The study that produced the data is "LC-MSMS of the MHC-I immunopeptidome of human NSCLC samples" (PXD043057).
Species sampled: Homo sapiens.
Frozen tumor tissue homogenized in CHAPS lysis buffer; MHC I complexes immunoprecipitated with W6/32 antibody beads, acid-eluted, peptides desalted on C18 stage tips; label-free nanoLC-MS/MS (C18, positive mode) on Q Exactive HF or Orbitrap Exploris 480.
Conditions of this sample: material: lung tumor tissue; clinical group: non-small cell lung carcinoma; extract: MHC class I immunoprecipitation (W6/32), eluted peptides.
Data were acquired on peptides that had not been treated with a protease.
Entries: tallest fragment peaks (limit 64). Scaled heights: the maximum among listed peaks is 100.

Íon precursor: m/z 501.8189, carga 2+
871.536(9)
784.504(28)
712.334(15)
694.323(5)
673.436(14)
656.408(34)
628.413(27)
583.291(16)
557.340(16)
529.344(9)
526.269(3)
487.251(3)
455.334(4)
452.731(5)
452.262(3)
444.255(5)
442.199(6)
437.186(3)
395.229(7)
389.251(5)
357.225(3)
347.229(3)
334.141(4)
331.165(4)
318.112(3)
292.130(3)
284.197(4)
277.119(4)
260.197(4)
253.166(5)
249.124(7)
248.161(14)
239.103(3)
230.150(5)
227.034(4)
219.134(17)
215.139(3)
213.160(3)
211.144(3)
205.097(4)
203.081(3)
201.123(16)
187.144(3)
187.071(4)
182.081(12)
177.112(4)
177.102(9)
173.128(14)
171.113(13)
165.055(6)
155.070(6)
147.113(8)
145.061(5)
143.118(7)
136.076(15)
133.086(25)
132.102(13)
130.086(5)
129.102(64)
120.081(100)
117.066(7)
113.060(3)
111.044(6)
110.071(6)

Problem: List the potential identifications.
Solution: SLRSIVKSL 0.99

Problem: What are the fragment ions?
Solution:
m/z 656.41: b6
m/z 784.50: b7
m/z 628.41: a6
m/z 219.13: y2
m/z 557.34: b5
m/z 201.12: b2
m/z 173.13: a2
m/z 132.10: y1
m/z 871.54: b8
m/z 529.34: a5
m/z 444.26: b4
m/z 215.14: y4-NH3(2+)
m/z 347.23: y3
m/z 357.23: b3
Likely also present: SGFEGMFTK (2+, m/z 502.23): b2 145.06, y1 147.11, y2 248.16, b3 292.13, y3 395.23, y4 526.27, y5 583.29, y6 712.33